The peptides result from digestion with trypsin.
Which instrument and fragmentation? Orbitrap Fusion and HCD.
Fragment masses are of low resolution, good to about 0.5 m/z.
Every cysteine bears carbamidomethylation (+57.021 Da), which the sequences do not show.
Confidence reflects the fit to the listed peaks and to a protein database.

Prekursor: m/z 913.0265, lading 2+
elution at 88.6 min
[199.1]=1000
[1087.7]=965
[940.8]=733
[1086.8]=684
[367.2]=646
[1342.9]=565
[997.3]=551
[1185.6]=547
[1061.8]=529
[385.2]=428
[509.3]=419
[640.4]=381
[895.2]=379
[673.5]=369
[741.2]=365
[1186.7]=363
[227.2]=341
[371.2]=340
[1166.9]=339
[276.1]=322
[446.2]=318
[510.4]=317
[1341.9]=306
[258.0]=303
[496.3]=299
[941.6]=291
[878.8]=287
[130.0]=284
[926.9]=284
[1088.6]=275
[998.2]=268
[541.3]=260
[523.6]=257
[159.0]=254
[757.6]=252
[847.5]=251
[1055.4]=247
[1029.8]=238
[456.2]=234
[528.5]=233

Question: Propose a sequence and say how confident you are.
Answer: {"LISAVGVVGNIENLGLEK": "99%"}

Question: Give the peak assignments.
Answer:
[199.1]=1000 [a2+]
[1087.7]=965 [unassigned]
[940.8]=733 [unassigned]
[1086.8]=684 [y10+]
[367.2]=646 [b4-H2O+]
[1342.9]=565 [unassigned]
[997.3]=551 [unassigned]
[1185.6]=547 [y11+]
[1061.8]=529 [unassigned]
[385.2]=428 [b4+]
[509.3]=419 [unassigned]
[640.4]=381 [b7+]
[895.2]=379 [unassigned]
[673.5]=369 [y6+]
[741.2]=365 [unassigned]
[1186.7]=363 [y11+ 13C]
[227.2]=341 [b2+]
[371.2]=340 [unassigned]
[1166.9]=339 [unassigned]
[276.1]=322 [y2+]
[446.2]=318 [y4+]
[510.4]=317 [unassigned]
[1341.9]=306 [y13+]
[258.0]=303 [unassigned]
[496.3]=299 [unassigned]
[941.6]=291 [unassigned]
[878.8]=287 [unassigned]
[130.0]=284 [y1-NH3+]
[926.9]=284 [unassigned]
[1088.6]=275 [unassigned]
[998.2]=268 [unassigned]
[541.3]=260 [b6+]
[523.6]=257 [unassigned]
[159.0]=254 [unassigned]
[757.6]=252 [unassigned]
[847.5]=251 [y17-H2O++]
[1055.4]=247 [unassigned]
[1029.8]=238 [unassigned]
[456.2]=234 [a5+]
[528.5]=233 [unassigned]